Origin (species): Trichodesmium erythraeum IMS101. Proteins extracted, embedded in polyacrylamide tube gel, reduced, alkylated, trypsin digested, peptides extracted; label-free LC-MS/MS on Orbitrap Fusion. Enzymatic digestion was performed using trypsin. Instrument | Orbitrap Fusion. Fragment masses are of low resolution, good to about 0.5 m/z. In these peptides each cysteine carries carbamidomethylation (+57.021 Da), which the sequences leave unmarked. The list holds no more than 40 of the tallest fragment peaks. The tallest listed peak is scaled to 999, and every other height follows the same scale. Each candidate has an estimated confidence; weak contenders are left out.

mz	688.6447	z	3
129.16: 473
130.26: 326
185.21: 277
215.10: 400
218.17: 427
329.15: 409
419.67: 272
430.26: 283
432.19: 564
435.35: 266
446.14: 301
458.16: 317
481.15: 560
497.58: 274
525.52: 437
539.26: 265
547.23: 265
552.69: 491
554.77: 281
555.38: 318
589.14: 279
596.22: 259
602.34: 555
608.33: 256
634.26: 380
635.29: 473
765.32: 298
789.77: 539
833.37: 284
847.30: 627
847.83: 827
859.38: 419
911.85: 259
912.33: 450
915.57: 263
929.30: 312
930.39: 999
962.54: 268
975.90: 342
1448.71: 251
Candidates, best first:
1) IEKDTDRDYYMSAEEAK 99%
Calculated mass: 2062.9154 Da | Matched intensity: 31% | Cleavages seen: 9 of 16 | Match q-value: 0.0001 | Protein: ATP-dependent Clp protease proteolytic subunit (clpP, Q116I0) | Location: 168-184 | Taxon: Trichodesmium erythraeum | Stretches of unproven order: T5-Y10, A13-E14, A16-K17
Labelled peaks: y1-H2O = 129.16; a2 = 215.10; y2 = 218.17; y5 = 547.23; y15³⁺ = 608.33; y6 = 634.26; y7 = 765.32; y13²⁺ = 789.77; y14²⁺ = 847.83; b14²⁺ = 859.38; y15²⁺ = 911.85; y16²⁺ = 975.90